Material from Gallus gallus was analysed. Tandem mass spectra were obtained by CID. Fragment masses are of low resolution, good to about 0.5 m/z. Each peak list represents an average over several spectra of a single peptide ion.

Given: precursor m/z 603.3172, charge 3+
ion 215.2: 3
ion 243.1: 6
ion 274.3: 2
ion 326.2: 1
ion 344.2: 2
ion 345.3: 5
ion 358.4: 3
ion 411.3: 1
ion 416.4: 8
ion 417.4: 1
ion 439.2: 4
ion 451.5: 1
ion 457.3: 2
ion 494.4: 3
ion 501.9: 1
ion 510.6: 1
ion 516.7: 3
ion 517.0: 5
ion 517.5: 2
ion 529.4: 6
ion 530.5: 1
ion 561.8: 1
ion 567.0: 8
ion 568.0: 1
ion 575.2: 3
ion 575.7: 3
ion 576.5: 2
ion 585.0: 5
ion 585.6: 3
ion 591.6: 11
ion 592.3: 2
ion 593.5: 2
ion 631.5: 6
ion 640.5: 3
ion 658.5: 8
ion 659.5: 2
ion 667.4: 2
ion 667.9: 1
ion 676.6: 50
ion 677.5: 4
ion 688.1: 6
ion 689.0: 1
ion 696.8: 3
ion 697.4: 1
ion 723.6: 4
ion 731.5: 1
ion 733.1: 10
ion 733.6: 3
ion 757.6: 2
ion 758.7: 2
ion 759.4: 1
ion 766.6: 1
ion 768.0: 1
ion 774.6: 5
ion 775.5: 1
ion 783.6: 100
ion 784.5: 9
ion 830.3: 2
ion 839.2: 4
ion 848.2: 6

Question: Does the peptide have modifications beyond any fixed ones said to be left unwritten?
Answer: The answer is no.

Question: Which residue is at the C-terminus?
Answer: Arginine (R).

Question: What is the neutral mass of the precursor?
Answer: 1806.930 Da; that is (m/z − 1.00728) times 3.

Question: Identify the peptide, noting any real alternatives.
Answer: IETLPCHQEVELAAVR - 0.99

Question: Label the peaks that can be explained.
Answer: {"y3": 345.3, "y4": 416.4, "y5": 529.4, "y6": 658.5, "y12 2+": 676.6, "y13 2+": 733.1, "y14 2+": 783.6, "y15 2+": 848.2, "b2": 243.1, "a2": 215.2, "y4 13C": 417.4, "y5 13C": 530.5, "y6 13C": 659.5}

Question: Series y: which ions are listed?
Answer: y3, y4, y5, y6, y12, y13, y14 and y15.

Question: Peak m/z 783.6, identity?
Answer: Identity of m/z 783.6: y14 2+ - the last 14 residues (TLPCHQEVELAAVR), charge 2+.

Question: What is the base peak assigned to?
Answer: The ion at m/z 783.6 is y14 2+, corresponding to the last 14 residues (TLPCHQEVELAAVR), charge 2+.

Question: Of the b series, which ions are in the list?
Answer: b2.